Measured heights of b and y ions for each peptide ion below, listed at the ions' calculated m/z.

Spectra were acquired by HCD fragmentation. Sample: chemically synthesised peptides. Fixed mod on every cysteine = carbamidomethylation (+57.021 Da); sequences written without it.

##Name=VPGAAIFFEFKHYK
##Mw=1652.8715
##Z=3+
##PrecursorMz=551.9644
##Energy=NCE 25
Ion m/z   int       ion
-----------------------------
147.113   357       y1
197.128   1071      b2
310.176   357       y2
361.703   357       y5++
447.235   714       y3
573.293   357       y8++
629.835   357       y9++
665.353   714       y10++
700.872   357       y11++
722.398   357       y5
729.382   8213      y12++
777.909   10000     y13++
1145.578  357       y8

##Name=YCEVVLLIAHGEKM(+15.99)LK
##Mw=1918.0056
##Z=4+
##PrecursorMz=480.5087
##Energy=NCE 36
Ion m/z   int       ion
-----------------------------
147.113   1899      y1
260.197   1000      y2
324.101   6299      b2
407.232   900       y3
429.729   7500      y7++
453.144   10000     b3
465.247   6299      y8++
521.789   5200      y9++
535.327   700       y4
552.212   7700      b4
578.331   3899      y10++
634.873   1700      y11++
651.281   1899      b5
664.370   500       y5
721.391   4900      y6
764.365   500       b6
858.450   2000      y7
929.487   2000      y8
1042.571  400       y9

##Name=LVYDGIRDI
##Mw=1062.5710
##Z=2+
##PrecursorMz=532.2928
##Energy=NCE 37
Ion m/z   int       ion
-----------------------------
213.160   2200      b2
403.230   600       y3
426.217   100       y7++
516.314   300       y4
573.336   10000     y5
688.362   3799      y6
851.426   9502      y7
950.494   1400      y8

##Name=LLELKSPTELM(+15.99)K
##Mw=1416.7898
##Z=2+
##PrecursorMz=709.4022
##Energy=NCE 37
Ion m/z   int       ion
-----------------------------
147.113   1400      y1
227.175   10000     b2
294.148   2900      y2
356.218   6499      b3
367.691   100       y6++
407.232   1300      y3
469.302   800       b4
475.255   300       y8++
531.797   100       y9++
536.275   500       y4
596.318   200       y10++
597.397   200       b5
637.323   300       y5
652.860   200       y11++
684.429   1100      b6
734.375   2800      y6
821.407   3101      y7
949.502   1300      y8
1011.572  700       b9
1062.586  700       y9
1124.656  200       b10
1191.629  500       y10